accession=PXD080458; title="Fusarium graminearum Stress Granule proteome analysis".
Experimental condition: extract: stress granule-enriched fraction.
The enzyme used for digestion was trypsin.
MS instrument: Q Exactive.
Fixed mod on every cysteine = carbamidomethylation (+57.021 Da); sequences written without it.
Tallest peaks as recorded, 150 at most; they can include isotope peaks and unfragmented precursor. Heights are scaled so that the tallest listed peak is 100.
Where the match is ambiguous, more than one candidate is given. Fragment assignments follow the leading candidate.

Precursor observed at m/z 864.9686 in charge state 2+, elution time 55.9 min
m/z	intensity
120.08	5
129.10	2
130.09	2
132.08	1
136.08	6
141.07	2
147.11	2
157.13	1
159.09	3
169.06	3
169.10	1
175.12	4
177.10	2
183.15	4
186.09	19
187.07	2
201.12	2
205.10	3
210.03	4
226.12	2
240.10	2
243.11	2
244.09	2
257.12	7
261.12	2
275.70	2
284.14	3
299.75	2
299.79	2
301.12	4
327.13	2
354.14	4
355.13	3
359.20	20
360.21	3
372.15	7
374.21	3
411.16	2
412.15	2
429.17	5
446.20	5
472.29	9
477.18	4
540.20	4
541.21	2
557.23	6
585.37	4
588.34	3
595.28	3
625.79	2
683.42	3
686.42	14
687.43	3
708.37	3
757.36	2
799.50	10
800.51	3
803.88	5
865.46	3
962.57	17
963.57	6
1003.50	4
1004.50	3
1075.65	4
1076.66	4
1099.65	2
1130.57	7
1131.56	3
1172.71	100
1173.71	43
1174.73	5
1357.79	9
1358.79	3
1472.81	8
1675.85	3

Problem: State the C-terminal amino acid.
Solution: Arginine, written R.

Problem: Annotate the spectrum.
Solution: 175.12: y1 +R, 359.20: y3 +PS, 472.29: y4 +L, 585.37: y5 +L, 686.42: y6 +T, 799.50: y7 +L, 962.57: y8 +Y, 1075.65: y9 +I, 1172.71: y10 +P, 1357.79: y12 +GQ, 1472.81: y13 +N[Deamidated], 186.09: b2 +AN, 257.12: b3 +A, 372.15: b4 +N[Deamidated], 429.17: b5 +G, 557.23: b6 +Q, 169.06: b2-17, 240.10: b3-17, 354.14: b4-18, 355.13: b4-17, 411.16: b5-18, 412.15: b5-17, 540.20: b6-17, 187.07: internal AN[Deamidated], 226.12: internal QP, 244.09: internal AN[Deamidated]G, 301.12: internal NAN[Deamidated], 374.21: internal PIY, 588.34: internal PIYLT, 136.08: Y immonium, 360.21: y3 M+1, 541.21: b6-17 M+1, 687.43: y6 M+1, 800.51: y7 M+1, 963.57: y8 M+1, 1173.71: y10 M+1, 1358.79: y12 M+1

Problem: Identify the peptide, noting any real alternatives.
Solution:
#1 ANAN[Deamidated]GQPIYLTLLPSR (secure, 99%)

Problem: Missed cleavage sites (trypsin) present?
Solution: No missed sites.

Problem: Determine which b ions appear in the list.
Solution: b2, b3, b4, b5 and b6.